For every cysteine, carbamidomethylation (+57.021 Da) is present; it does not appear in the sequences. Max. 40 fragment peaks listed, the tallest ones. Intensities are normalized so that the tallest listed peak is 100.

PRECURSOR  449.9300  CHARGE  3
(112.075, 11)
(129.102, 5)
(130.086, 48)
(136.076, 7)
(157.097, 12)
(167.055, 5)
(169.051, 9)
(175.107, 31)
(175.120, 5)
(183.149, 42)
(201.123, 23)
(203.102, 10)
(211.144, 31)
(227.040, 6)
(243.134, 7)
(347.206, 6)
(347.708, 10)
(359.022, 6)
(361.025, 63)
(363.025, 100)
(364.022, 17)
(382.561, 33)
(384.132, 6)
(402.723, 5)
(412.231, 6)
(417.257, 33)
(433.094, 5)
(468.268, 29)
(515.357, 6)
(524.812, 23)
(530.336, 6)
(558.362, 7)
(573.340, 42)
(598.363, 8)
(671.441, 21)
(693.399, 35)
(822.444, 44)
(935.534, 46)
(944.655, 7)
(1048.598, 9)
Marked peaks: 175.120 y1 +R | 417.257 y3 +KN | 530.336 y4 +I | 693.399 y5 +Y | 347.206 y5++ | 822.444 y6 +E | 935.534 y7 +L | 468.268 y7++ | 1048.598 y8 +L | 524.812 y8++ | 573.340 y9++ +P | 382.561 y9+++ | 203.102 b2 +TT | 402.723 y6-H2O++ | 175.107 a2 | 183.149 int PL-CO | 211.144 int PL | 243.134 int LE | 136.076 immonium Y
Assignment: TTPLLEYIKNR, probability 90%
Modifications: none | Formula: C61H102N16O18 | Monoisotopic mass: 1346.7558 Da | Explained intensity: 54% | Protein match: Regulator of nonsense transcripts 3A (UPF3A, Q9H1J1) | Protein positions: 214-224 | Species: Homo sapiens

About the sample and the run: Organism of origin: Homo sapiens. Protein digestion was performed with trypsin. Spectra were acquired by HCD fragmentation.